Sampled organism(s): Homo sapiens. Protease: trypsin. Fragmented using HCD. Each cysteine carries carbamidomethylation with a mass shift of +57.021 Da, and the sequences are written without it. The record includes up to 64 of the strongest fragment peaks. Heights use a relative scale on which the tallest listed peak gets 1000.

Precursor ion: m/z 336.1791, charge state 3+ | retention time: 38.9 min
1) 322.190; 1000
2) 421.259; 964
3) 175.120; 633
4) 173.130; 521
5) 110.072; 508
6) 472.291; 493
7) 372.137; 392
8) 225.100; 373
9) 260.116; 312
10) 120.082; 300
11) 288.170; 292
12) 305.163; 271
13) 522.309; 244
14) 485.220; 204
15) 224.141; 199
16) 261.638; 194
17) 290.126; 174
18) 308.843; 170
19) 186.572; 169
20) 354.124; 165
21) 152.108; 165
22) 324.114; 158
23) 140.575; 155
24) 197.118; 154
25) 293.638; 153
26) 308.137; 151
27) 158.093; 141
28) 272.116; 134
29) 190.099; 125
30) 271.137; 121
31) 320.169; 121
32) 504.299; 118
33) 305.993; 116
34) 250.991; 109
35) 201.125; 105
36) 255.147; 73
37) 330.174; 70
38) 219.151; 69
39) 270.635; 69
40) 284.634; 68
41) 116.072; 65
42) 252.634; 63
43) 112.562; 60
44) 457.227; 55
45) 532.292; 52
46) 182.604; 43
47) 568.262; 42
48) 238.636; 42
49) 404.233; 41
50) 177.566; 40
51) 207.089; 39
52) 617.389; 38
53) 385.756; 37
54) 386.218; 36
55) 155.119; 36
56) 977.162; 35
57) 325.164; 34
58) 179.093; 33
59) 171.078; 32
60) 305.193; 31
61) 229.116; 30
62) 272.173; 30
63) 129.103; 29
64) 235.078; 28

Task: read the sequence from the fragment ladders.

The precursor appears at m/z 336.1791 with charge 3+; its neutral mass is 1005.515 Da.

y series | from C-terminus | start H2O + H+ (19.018):
y1 175.120: +156.102 = R
y2 322.190: +147.070 = F
y3 421.259: +99.069 = V
y4 522.309: +101.050 = T
Gap between the last y ion and the whole peptide (MH+): 484.21 = unidentified residues

b series, N-terminal end first, starting from the mass of a proton (1.007):
b2 225.100: +224.093 = a gap that could be H + S
b3 372.137: +147.037 = M(+15.99)
b4 485.220: +113.083 = L/I

From these steps alone: {224.093}M[+15.9949]LTVFR. Mass does not tell L from I, so L stands for either.

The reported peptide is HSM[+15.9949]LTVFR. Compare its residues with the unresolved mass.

HS weighs 224.091, for the gap of 224.093.
The whole peptide comes to 1005.507 Da, against 1005.515 measured.

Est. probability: 0.99
Annotation: 110.072 is Imm-H, 120.082 is Imm-F, 158.093 is y1-NH3, 173.130 is int TV-CO, 175.120 is y1, 177.566 is b3-H2O^2, 186.572 is b3^2, 201.125 is int TV, 207.089 is b2-H2O, 225.100 is b2, 235.078 is int SM[+15.9949], 284.634 is b5-H2O^2, 293.638 is b5^2, 305.163 is y2-NH3, 308.137 is b3-CH4SO, 322.190 is y2, 330.174 is precursor-H2O^3, 354.124 is b3-H2O, 372.137 is b3, 404.233 is y3-NH3, 421.259 is y3, 457.227 is a4, 485.220 is b4, 504.299 is y4-H2O, 522.309 is y4, 568.262 is b5-H2O